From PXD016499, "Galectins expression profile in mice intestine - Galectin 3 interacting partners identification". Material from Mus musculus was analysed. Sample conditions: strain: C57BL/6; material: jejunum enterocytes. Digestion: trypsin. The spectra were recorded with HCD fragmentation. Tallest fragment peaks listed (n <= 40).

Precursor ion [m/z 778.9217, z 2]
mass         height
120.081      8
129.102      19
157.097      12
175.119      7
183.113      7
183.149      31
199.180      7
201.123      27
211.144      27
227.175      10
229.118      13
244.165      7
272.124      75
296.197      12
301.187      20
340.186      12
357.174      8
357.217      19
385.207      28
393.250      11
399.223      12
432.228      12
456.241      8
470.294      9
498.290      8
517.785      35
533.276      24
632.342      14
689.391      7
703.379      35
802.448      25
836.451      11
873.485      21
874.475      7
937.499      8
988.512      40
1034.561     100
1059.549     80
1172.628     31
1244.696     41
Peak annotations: 175.119 [y1]; 802.448 [y7]; 988.512 [y9]; 229.118 [b2]; 399.223 [b4]; 456.241 [b5]; 937.499 [b10-H2O]; 201.123 [a2]
Possible peptides: {"DLGLGLGELSAREAR": "probable"}
Theoretical neutral mass: 1555.8318 Da
Precursor error: -1.9 ppm
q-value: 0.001
Taxon: Mus musculus
Observed mass: 1555.829 Da
Residues whose order the peaks leave open: D1-L2, G3-L4, G7-E8, L9-A14